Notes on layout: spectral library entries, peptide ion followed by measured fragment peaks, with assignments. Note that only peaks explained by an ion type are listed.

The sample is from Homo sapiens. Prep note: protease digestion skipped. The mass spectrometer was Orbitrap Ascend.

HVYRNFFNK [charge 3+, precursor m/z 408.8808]
110.07 <72%> [imm. H]
120.08 <55%> [imm. F]
129.10 <61%> [y1-H2O]
130.09 <28%> [y1-NH3]
136.08 <19%> [imm. Y]
147.11 <15%> [y1]
209.14 <62%> [a2]
237.14 <35%> [b2]
244.13 <6%> [y2-NH3]
261.16 <7%> [y2]
278.65 <11%> [b4++]
335.68 <15%> [b5++]
482.75 <8%> [b7++]
539.77 <10%> [b8++]
789.42 <76%> [a6]
817.41 <100%> [b6]
988.50 <20%> [y7]
1087.57 <30%> [y8]
Assignment confidence: 99%

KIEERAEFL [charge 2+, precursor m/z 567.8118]
120.08 <5%> [imm. F]
242.19 <1%> [b2]
279.17 <2%> [y2]
558.80 <2%> [prec-H2O++]
635.35 <1%> [y5]
764.39 <6%> [y6]
839.43 <3%> [b7-NH3]
856.45 <6%> [b7]
875.43 <3%> [y7-H2O]
893.44 <31%> [y7]
975.53 <5%> [a8]
986.50 <2%> [b8-NH3]
1003.52 <8%> [b8]
1006.52 <25%> [y8]
1134.62 <100%> [prec]
Assignment confidence: 99%

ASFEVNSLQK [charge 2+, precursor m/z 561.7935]
120.08 <90%> [imm. F]
129.10 <24%> [y1-H2O]
131.08 <12%> [a2]
147.11 <13%> [y1]
258.15 <9%> [y2-NH3]
275.17 <8%> [y2]
288.13 <14%> [b3-H2O]
388.26 <8%> [y3]
435.19 <8%> [b4]
475.29 <12%> [y4]
482.76 <20%> [y8++]
589.33 <78%> [y5]
688.40 <100%> [y6]
799.43 <11%> [y7-H2O]
817.44 <97%> [y7]
964.51 <52%> [y8]
Assignment confidence: 99%

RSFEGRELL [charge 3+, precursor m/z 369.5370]
120.08 <26%> [imm. F]
132.10 <7%> [y1]
244.14 <9%> [b2]
294.18 <3%> [y5++]
363.21 <13%> [a3]
391.21 <16%> [b3]
422.71 <5%> [b7-H2O++]
456.26 <4%> [internal GREL]
520.25 <6%> [b4]
587.35 <23%> [y5]
698.38 <6%> [y6-H2O]
733.37 <39%> [b6]
834.42 <93%> [a7]
862.42 <100%> [b7]
947.51 <60%> [a8]
975.50 <32%> [b8]
Assignment confidence: 99%